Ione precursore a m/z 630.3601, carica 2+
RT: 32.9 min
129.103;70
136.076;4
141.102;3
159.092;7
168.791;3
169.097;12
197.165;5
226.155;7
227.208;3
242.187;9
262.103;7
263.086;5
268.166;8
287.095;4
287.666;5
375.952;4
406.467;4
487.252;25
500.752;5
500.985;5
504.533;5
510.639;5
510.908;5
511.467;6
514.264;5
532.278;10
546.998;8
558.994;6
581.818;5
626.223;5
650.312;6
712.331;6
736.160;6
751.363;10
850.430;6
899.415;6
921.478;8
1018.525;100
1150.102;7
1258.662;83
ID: KIPAVTYPKNE, confident
Mods: none
Chemical formula: C58H94N14O17
Calculated monoisotopic mass: 1258.6921 Da
Matched intensity: 40%
Cleavages seen: 7 of 10
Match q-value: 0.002
From protein: tRNA methyltransferase 10 homolog C (TRMT10C, Q7L0Y3)
Protein positions: 43-53
Protein's organism: Homo sapiens
Neutral mass: 1258.706 Da
Order not fixed by the main ion series: K1-I2, P8-K9, N10-E11
Identified fragments:
129.103;70 (none)
136.076;4 (Y immonium)
141.102;3 (none)
159.092;7 (none)
168.791;3 (none)
169.097;12 (none)
197.165;5 (none)
226.155;7 (none)
227.208;3 (none)
242.187;9 (b2)
262.103;7 (y2)
263.086;5 (none)
268.166;8 (internal PAV)
287.095;4 (none)
287.666;5 (none)
375.952;4 (none)
406.467;4 (none)
487.252;25 (y4)
500.752;5 (y9-H2O++)
500.985;5 (none)
504.533;5 (none)
510.639;5 (none)
510.908;5 (none)
511.467;6 (none)
514.264;5 (none)
532.278;10 (internal PAVTY)
546.998;8 (none)
558.994;6 (none)
581.818;5 (none)
626.223;5 (none)
650.312;6 (y5)
712.331;6 (none)
736.160;6 (none)
751.363;10 (y6)
850.430;6 (y7)
899.415;6 (none)
921.478;8 (y8)
1018.525;100 (y9)
1150.102;7 (none)
1258.662;83 (none)

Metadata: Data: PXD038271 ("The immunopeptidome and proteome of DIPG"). The sample material stems from Homo sapiens. Sample details: strain: SU-DIPG35; material: cultured cells; health: diffuse intrinsic pontine glioma; medium: tumor stem medium; extract: HLA-A2 peptide pull-down (BB7.2); method: Q Exactive Plus, nanoLC-MS/MS DDA. Protease digestion: not performed.